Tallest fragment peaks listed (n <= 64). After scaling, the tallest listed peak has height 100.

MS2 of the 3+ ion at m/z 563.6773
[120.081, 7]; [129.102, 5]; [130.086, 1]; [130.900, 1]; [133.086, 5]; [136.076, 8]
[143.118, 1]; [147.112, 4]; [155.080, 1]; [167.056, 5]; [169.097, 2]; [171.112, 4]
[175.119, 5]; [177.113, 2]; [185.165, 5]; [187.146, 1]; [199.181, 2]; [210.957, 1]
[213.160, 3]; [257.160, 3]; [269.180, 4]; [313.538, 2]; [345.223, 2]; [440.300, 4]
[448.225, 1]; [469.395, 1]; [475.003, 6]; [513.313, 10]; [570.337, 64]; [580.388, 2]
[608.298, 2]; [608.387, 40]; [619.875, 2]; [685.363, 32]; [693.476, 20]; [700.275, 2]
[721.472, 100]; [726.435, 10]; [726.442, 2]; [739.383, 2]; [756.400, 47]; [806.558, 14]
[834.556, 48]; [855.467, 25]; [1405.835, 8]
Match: RLGIPAIIVADGPAGLR, confident, 99%
Monoisotopic mass: 1688.0097 Da
Error: +0.2 ppm
Source protein: Beta-glucosidase (SAMN05444388_104193, A0A1M5MJ24)
Protein positions: 117-133
Fragment matches: int LG-CO at 143.118, int GP at 155.080, int PA at 169.097, int LG at 171.112, y1 at 175.119, int IV-CO at 185.165, int IV at 213.160, y5++ at 257.160, b5++ at 269.180, y3 at 345.223, b4 at 440.300, y5 at 513.313, y6 at 570.337, b6 at 608.387, y7 at 685.363, a7 at 693.476, b7 at 721.472, y8 at 756.400, a8 at 806.558, b8 at 834.556, y9 at 855.467

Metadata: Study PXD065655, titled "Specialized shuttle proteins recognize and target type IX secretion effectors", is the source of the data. The sample material stems from Flavobacterium johnsoniae. Protease used: trypsin. The measurements were made on Q Exactive Plus. Fragments with a clear isotope pattern were recalculated as singly charged ions.